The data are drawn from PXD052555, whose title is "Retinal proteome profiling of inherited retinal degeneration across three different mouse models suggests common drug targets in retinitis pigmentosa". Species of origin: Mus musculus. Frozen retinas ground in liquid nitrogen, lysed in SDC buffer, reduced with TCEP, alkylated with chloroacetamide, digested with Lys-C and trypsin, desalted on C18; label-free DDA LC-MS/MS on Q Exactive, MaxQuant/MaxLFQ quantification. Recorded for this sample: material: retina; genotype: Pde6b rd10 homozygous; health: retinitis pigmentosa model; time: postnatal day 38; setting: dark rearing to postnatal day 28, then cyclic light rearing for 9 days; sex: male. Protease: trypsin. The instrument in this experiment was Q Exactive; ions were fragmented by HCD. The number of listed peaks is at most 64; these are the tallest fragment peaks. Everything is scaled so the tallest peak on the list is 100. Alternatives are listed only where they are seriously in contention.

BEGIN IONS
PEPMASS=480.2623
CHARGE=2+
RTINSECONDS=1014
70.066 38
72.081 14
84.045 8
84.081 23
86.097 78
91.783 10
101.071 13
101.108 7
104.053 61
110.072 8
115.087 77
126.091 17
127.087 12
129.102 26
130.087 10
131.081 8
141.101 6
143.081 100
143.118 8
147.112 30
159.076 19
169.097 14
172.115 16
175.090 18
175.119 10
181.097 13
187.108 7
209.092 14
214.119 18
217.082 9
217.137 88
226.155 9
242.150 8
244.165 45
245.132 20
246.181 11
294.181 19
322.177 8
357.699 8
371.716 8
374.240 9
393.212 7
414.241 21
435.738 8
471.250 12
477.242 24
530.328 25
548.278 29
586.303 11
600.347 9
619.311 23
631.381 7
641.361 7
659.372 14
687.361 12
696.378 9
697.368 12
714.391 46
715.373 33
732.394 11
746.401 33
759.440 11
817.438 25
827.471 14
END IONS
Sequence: AAASEGVQVK
Match probability: 99%
Chemical formula: C40H70N12O15 | Monoisotopic mass: 958.5084 Da | Intensity explained: 35% | Bonds covered: 7 of 9 | Protein match: Methyl-CpG-binding protein 2 (Mecp2, Q9Z2D6) | Position in protein: 201-210 | Observed mass: 958.510 Da
Fragment annotation: 143.081 = b2, 115.087 = a2, 746.401 = y7, 147.112 = y1, 129.102 = y1-H2O, 530.328 = y5, 817.438 = y8, 84.081 = K-NH3 immonium, 214.119 = b3, 659.372 = y6, 72.081 = V immonium, 101.071 = Q immonium, 471.250 = precursor-H2O++, 246.181 = y2, 130.087 = y1-NH3, 374.240 = y3, 84.045 = E-H2O immonium, 435.738 = y9-H2O++, 641.361 = y6-H2O, 101.108 = K immonium
Likely also present: EPIAASTNR/2 at m/z 479.75, with 175.119 = y1, 477.242 = y4, 548.278 = y5, 619.311 = y6, 732.394 = y7